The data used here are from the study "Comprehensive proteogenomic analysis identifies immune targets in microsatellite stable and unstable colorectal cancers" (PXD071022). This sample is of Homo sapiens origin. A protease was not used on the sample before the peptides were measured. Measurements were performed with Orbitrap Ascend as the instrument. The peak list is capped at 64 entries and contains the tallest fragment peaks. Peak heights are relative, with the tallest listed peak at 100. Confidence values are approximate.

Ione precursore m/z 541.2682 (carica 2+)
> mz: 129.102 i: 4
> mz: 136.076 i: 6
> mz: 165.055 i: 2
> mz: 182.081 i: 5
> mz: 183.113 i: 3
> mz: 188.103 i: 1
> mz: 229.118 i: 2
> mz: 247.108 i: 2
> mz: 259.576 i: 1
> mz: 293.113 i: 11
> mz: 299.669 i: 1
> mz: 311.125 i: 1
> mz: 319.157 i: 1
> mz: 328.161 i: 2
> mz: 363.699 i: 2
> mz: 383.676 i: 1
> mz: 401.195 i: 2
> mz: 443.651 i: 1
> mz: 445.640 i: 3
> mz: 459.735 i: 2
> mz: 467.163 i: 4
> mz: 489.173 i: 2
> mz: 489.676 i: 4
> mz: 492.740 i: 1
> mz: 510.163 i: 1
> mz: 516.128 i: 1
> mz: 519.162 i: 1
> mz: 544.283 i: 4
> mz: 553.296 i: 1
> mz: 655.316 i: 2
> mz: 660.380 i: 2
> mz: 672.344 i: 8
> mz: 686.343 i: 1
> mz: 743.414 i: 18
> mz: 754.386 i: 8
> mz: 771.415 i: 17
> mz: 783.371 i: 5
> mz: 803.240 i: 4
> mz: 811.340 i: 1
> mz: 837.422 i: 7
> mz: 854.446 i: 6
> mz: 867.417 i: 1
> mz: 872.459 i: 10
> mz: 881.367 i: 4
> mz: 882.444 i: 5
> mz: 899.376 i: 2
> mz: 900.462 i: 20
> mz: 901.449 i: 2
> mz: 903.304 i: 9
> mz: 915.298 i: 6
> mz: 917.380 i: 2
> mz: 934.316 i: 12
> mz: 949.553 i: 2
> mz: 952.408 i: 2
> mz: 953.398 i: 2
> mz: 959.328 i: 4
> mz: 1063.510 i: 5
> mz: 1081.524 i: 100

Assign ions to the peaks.
182.081 = y_1, 311.125 = y_2, 544.283 = b_5, 672.344 = b_6, 771.415 = b_7, 900.462 = b_8, 293.113 = y_2-H2O, 655.316 = b_6-NH3, 328.161 = b_6-NH3²⁺, 754.386 = b_7-NH3, 882.444 = b_8-H2O, 743.414 = a_7, 872.459 = a_8, 1081.524 = parent, 136.076 = Imm-Y

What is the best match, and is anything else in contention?
SGRKDQVEY
Assignment confidence: near certain, 99%

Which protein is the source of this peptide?
Importin subunit alpha-4 (KPNA3, O00505), residues 398 to 406.

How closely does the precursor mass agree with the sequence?
The calculated m/z is 541.2673, so the error is +1.7 ppm.

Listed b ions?
b5, b6, b7 and b8.

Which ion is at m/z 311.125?
The signal at m/z 311.125 is annotated y_2: the last 2 residues (EY), charge 1+.